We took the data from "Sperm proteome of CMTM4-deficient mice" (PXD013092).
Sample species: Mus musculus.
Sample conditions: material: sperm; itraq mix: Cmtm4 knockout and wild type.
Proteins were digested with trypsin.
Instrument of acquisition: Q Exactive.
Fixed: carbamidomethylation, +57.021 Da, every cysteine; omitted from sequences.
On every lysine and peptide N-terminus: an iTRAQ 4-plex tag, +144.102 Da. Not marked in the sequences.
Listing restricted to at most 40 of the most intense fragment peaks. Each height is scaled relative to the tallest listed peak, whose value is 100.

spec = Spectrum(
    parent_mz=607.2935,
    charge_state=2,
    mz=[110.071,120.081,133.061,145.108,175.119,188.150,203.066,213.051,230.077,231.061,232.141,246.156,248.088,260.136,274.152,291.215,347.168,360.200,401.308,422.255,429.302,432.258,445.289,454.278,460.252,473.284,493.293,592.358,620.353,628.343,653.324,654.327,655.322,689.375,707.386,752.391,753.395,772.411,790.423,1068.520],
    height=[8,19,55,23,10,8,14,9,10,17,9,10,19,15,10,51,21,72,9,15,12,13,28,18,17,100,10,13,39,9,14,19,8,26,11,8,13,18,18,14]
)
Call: SQIFSTASDN (high, 99%)
PTMs: only the fixed ones; Formula: C48[13C]3H80N13[15N]O20; Calculated monoisotopic mass: 1212.5744 Da; Error: -1.6 ppm; Share of listed intensity explained: 58%; Protein's organism: Mus musculus; Precursor neutral mass: 1212.572 Da; Peptide ends: one end was not made by the enzyme; Order not shown by the fragments: T6-S8
Peak identities: 133.061 = y1, 248.088 = y2, 232.141 = b1, 360.200 = b2, 473.284 = b3, 620.353 = b4, 707.386 = b5, 230.077 = y2-H2O, 231.061 = y2-NH3, 689.375 = b5-H2O, 790.423 = b6-H2O, 445.289 = a3, 592.358 = a4, 203.066 = int(SD), 120.081 = F immonium, 145.108 = intact tag